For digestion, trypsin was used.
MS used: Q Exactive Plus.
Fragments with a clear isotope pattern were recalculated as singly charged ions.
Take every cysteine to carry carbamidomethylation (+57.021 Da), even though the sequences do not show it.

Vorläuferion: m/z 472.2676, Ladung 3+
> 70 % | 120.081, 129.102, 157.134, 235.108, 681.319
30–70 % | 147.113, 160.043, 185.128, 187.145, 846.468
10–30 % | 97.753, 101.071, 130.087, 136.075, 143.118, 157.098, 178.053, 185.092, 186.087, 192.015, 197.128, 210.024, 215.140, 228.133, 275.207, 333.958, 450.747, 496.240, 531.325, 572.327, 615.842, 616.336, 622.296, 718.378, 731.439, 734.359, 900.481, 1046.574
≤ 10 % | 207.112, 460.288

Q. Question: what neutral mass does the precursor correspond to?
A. From (m/z − 1.00728) × 3 we get 1413.781 Da.

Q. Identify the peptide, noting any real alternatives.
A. AISPTVDSIAGQKK
Estimated confidence: 99%

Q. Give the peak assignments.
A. Imm-Q 101.07; y1-H2O 129.10; y1-NH3 130.09; y1 147.11; a2 157.13; b2 185.13; y2 275.21; y4 460.29; y5 531.33; y11(2+) 572.33; y12(2+) 615.84; y7 731.44; y8 846.47; y10 1046.57

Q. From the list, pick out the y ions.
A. y1, y2, y4, y5, y7, y8, y10, y11 and y12.